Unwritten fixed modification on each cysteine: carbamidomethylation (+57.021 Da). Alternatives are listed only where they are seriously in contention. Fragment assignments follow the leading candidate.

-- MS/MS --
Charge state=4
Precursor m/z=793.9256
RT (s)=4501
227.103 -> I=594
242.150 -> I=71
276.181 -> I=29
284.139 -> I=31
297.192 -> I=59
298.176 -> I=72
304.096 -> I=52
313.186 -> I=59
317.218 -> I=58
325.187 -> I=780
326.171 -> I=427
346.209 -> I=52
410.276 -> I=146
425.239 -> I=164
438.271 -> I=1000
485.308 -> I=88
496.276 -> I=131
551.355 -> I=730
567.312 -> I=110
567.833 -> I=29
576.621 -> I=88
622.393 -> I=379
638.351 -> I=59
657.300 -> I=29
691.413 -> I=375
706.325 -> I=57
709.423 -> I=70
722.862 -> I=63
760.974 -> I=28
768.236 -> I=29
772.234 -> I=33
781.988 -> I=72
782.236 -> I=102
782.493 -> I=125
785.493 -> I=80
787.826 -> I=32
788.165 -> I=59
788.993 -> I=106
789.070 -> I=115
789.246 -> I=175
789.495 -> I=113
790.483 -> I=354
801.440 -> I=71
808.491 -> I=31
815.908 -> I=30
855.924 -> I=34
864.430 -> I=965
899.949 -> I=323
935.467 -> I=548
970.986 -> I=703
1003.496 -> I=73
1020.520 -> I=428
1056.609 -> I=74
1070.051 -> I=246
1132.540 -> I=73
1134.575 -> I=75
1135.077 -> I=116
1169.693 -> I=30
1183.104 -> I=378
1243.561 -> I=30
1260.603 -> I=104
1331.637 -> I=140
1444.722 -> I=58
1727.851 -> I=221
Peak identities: y3 at 317.218, y5 at 485.308, y7 at 801.440, y9 at 1003.496, y10 at 1132.540, y11 at 1260.603, y12 at 1331.637, y13 at 1444.722, y13²⁺ at 722.862, y14²⁺ at 815.908, y15 at 1727.851, y15²⁺ at 864.430, y15³⁺ at 576.621, y16²⁺ at 899.949, y17²⁺ at 935.467, y18²⁺ at 970.986, y19²⁺ at 1020.520, y20²⁺ at 1070.051, y21²⁺ at 1134.575, y22²⁺ at 1183.104, y22³⁺ at 789.070, b3 at 325.187, b4 at 438.271, b5 at 551.355, b6 at 622.393, b7 at 709.423, b8 at 808.491, y15-NH3²⁺ at 855.924, b7-H2O at 691.413, b8-H2O at 790.483, a3 at 297.192, a4 at 410.276, int. PE at 227.103, int. QL at 242.150, int. PW at 284.139, int. LAQ at 313.186, int. VPE at 326.171, int. VPEV at 425.239, int. PEVVA at 496.276, int. PEVVAA at 567.312, y21²⁺ 13C at 1135.077
ID: (+26)-LGQLLASVPEVVAAAPWLAQESDRCPALGK (90%)
Modifications: an acetaldehyde adduct on the N-terminus | Calculated mass: 3171.6751 Da | Precursor error: -0.6 ppm | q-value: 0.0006 | Protein match: UDP-N-acetylmuramoyl-L-alanyl-D-glutamate--2,6-diaminopimelate ligase (murE, Q55469) | Taxon: Synechocystis sp.

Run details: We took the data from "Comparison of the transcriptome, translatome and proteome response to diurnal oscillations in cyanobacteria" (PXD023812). The origin of the sample is Synechocystis sp. PCC 6803 substr. GT-I. Sample details: strain: PCC 6803 substrain GT-I; material: cells; medium: BG-11; setting: turbidostat photobioreactor, artificial day-night light regime, 7% CO2. The proteins had been digested by trypsin. Precursors were fragmented using HCD; instrument: Q Exactive HF.